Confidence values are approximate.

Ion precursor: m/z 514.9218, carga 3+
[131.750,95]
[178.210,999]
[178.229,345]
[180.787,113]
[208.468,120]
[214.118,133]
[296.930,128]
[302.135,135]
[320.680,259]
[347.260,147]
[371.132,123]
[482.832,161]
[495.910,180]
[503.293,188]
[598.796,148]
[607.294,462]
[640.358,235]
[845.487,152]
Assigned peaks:
ion	m/z
y5 2+	320.680
y4	503.293
y10 2+	607.294
y5	640.358
Rank 1: SK[GG]EEESVHVTQR
Assignment confidence: 90%
Modifications: a diglycine remnant of ubiquitin on K2
Chemical formula: C62H103N21O25
Theoretical neutral mass: 1541.7434 Da
Share of listed intensity explained: 28%
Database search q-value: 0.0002
From protein: Origin recognition complex subunit 3 (ORC3, Q9UBD5)
Location: 164-175
Protein's organism: Homo sapiens
Observed mass: 1541.744 Da

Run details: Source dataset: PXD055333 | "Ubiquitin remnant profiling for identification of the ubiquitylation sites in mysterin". The sample material stems from Homo sapiens. Conditions of this sample: strain: HEK293T; material: cells; genotype: mysterin RING finger mutant (H4014N) overexpression; extract: K-ε-GG ubiquitin remnant peptide enrichment. For digestion, trypsin was used. The peptide ions were fragmented by HCD; the mass spectrometer was Orbitrap Fusion Lumos.